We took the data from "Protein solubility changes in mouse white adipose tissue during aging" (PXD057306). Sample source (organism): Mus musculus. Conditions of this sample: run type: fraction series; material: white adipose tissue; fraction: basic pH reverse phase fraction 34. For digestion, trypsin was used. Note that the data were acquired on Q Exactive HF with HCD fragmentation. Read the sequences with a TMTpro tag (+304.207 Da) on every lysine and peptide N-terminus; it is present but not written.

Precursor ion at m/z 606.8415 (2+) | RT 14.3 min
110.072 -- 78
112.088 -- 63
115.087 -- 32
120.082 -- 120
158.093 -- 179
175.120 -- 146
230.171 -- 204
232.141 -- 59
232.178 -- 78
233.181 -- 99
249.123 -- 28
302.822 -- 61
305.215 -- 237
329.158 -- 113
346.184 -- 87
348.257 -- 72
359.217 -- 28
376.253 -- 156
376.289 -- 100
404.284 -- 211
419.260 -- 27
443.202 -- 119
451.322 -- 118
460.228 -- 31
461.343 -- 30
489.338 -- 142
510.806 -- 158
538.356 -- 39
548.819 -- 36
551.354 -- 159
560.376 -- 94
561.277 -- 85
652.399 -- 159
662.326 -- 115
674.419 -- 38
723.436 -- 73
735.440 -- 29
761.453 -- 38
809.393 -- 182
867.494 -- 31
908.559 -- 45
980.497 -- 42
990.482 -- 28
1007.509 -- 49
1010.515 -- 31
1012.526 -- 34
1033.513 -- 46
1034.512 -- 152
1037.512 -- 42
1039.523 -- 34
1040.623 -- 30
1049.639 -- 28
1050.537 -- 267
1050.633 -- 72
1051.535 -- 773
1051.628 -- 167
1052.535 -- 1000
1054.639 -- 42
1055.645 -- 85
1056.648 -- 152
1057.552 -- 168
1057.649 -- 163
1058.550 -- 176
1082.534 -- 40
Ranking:
1) VFTTNNGR	secure, 99%
Mods: only the fixed ones
Elemental formula: C46[13C]7H86N14[15N]2O16
Monoisotopic mass: 1211.6583 Da
Mass error: +8.3 ppm
Matched intensity: 30%
Cleavages seen: 7 of 7
Measured neutral mass: 1211.668 Da
Order taken from the database: none
Peak labels:
tag ion	305.215
b1	404.284
y7	809.393
y1-NH3	158.093
b2	551.354
b3	652.399
y1	175.120
immonium F	120.082
y4-NH3	443.202
y6	662.326
y3-NH3	329.158
a1	376.289
y3	346.184
y5	561.277
immonium R-NH3	112.088
y2	232.141
y4	460.228
b5	867.494
b4-H2O	735.440